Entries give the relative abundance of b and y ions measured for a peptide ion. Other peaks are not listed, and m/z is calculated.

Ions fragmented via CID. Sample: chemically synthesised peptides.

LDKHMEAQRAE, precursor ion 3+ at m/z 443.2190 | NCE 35
-----
148.060,1% = y1;
219.098,2% = y2;
229.118,13% = b2;
247.640,1% = b4^2+;
252.132,2% = y4^2+;
287.651,2% = y5^2+;
313.160,8% = b5^2+;
352.172,2% = y6^2+;
357.213,7% = b3;
375.199,12% = y3;
377.681,23% = b6^2+;
413.200,12% = b7^2+;
417.692,24% = y7^2+;
477.229,12% = b8^2+;
486.222,41% = y8^2+;
494.272,11% = b4;
503.257,22% = y4;
550.269,100% = y9^2+;
555.280,8% = b9^2+;
574.294,65% = y5;
590.798,8% = b10^2+;
607.783,80% = y10^2+;
625.313,34% = b5;
703.337,21% = y6;
754.355,1% = b6;
834.377,9% = y7;
971.436,4% = y8
-----

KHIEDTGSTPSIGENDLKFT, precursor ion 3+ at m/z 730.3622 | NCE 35
-----
266.161,1% = b2;
267.134,7% = y2;
362.685,1% = b6^2+;
395.229,7% = y3;
434.712,1% = b8^2+;
462.227,2% = y8^2+;
485.235,7% = b9^2+;
508.288,4% = b4;
518.769,1% = y9^2+;
533.762,1% = b10^2+;
562.285,12% = y10^2+;
577.278,5% = b11^2+;
610.812,18% = y11^2+;
623.315,5% = b5;
633.820,20% = b12^2+;
661.335,28% = y12^2+;
662.331,26% = b13^2+;
704.851,3% = y13^2+;
737.383,2% = y6;
781.384,2% = b7;
783.886,6% = y15^2+;
841.399,10% = y16^2+;
866.425,4% = y7;
868.416,4% = b8;
897.929,57% = b17^2+;
905.921,5% = y17^2+;
923.447,21% = y8;
961.976,100% = b18^2+;
962.463,18% = y18^2+;
969.464,18% = b9;
1030.992,3% = y19^2+;
1035.510,39% = b19^2+;
1036.531,14% = y9;
1123.563,1% = y10;
1153.548,2% = b11;
1220.616,5% = y11;
1266.632,2% = b12
-----

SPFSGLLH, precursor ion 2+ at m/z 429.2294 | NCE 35
-----
156.077,20% = y1;
185.092,30% = b2;
269.161,6% = y2;
332.160,26% = b3;
337.187,69% = y6^2+;
382.245,4% = y3;
385.713,100% = y7^2+;
419.193,17% = b4;
439.266,48% = y4;
476.214,1% = b5;
526.298,80% = y5;
589.298,4% = b6;
673.367,92% = y6;
702.382,9% = b7;
770.420,1% = y7
-----

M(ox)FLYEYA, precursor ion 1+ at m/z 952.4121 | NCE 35
-----
295.111,4% = b2;
408.195,22% = b3;
545.224,5% = y4;
571.258,16% = b4;
658.308,5% = y5;
700.301,54% = b5;
805.377,1% = y6;
863.364,100% = b6
-----

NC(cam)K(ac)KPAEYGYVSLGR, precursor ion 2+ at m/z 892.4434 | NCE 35
-----
432.257,4% = y4;
445.186,16% = b3;
531.325,3% = y5;
573.281,3% = b4;
670.334,4% = b5;
694.388,2% = y6;
741.371,2% = b6;
751.410,5% = y7;
755.407,7% = y13^2+;
776.877,1% = b13^2+;
835.422,7% = y14^2+;
870.414,40% = b7;
914.473,9% = y8;
1033.477,2% = b8;
1043.516,4% = y9;
1114.553,3% = y10;
1211.605,100% = y11;
1253.562,2% = b10;
1339.700,12% = y12;
1352.630,3% = b11;
1509.806,2% = y13;
1552.746,1% = b13;
1609.768,1% = b14
-----

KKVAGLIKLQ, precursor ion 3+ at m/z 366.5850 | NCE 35
-----
129.102,7% = b2^2+;
147.076,7% = y1;
251.173,42% = y4^2+;
257.197,2% = b2;
260.160,7% = y2;
299.208,14% = b6^2+;
307.715,12% = y5^2+;
336.226,7% = y6^2+;
355.750,35% = b7^2+;
356.266,5% = b3;
388.255,49% = y3;
419.797,4% = b8^2+;
421.279,4% = y8^2+;
427.303,7% = b4;
476.339,14% = b9^2+;
484.324,5% = b5;
485.326,28% = y9^2+;
501.340,100% = y4;
597.408,5% = b6;
614.424,4% = y5;
671.445,4% = y6
-----

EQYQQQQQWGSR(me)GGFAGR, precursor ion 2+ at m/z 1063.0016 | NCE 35
-----
450.246,1% = y4;
507.267,10% = y5;
549.230,2% = b4;
564.289,28% = y6;
596.802,2% = y11^2+;
660.831,7% = y12^2+;
724.861,3% = y13^2+;
788.890,8% = y14^2+;
805.348,5% = b6;
821.438,2% = y8;
852.919,6% = y15^2+;
878.459,3% = y9;
911.916,1% = b15^2+;
933.406,2% = b7;
934.451,13% = y16^2+;
998.480,100% = y17^2+;
1192.597,5% = y11;
1247.544,7% = b9;
1304.565,5% = b10;
1391.597,3% = b11;
1561.714,7% = b12;
1618.736,2% = b13;
1675.757,2% = b14;
1822.826,1% = b15;
1950.884,10% = b17
-----

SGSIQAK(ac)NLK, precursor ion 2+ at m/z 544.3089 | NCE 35
-----
232.093,8% = b3;
260.197,8% = y2;
345.177,14% = b4;
372.224,7% = y6^2+;
374.240,34% = y3;
428.766,21% = y7^2+;
472.282,17% = y8^2+;
473.235,20% = b5;
500.793,4% = y9^2+;
615.382,73% = y5;
714.378,16% = b7;
743.441,100% = y6;
828.421,6% = b8;
856.525,12% = y7;
941.505,17% = b9;
943.557,2% = y8
-----

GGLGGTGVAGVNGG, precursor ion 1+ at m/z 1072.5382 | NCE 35
-----
403.194,4% = y5;
474.231,12% = y6;
500.246,2% = b7;
573.299,10% = y7;
599.315,17% = b8;
630.321,10% = y8;
670.352,12% = b9;
727.373,8% = b10;
731.368,10% = y9;
788.390,17% = y10;
826.442,58% = b11;
845.411,33% = y11;
940.485,46% = b12;
958.495,15% = y12;
997.506,100% = b13;
1015.517,4% = y13
-----

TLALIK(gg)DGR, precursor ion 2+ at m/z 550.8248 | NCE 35
-----
175.119,9% = y1;
215.139,29% = b2;
232.140,23% = y2;
286.176,51% = b3;
295.156,2% = y4^2+;
347.167,36% = y3;
351.698,9% = y5^2+;
377.745,1% = b6^2+;
399.260,40% = b4;
408.240,13% = y6^2+;
435.258,5% = b7^2+;
443.759,86% = y7^2+;
463.769,4% = b8^2+;
500.301,16% = y8^2+;
512.344,37% = b5;
589.305,100% = y4;
702.389,84% = y5;
754.482,22% = b6;
815.473,49% = y6;
869.509,22% = b7;
886.510,71% = y7;
926.531,9% = b8
-----